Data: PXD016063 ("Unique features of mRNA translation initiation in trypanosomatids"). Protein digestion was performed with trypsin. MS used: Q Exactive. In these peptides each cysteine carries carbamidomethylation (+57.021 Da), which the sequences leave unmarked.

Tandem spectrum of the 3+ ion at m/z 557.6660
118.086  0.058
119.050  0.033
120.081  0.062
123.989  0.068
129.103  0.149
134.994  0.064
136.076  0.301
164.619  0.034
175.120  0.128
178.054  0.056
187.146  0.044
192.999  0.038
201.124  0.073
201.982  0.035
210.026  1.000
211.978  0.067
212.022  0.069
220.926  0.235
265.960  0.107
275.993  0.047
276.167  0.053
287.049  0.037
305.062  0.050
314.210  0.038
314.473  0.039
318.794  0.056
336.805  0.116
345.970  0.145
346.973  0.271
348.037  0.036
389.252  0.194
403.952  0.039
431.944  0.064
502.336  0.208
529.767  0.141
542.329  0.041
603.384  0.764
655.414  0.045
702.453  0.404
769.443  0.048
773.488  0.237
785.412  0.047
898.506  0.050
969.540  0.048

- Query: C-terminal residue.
  Arginine (R).

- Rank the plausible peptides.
  LSKVNINEAVTLLTR
Confidence in the match: high
Runners-up: none close

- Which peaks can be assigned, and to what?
  175.120 -> y1+, 276.167 -> y2+, 389.252 -> y3+, 502.336 -> y4+, 603.384 -> y5+, 702.453 -> y6+, 773.488 -> y7+, 201.124 -> b2+, 542.329 -> b5+, 655.414 -> b6+, 898.506 -> b8+, 969.540 -> b9+, 314.210 -> int VTL

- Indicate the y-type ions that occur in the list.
  y1, y2, y3, y4, y5, y6 and y7.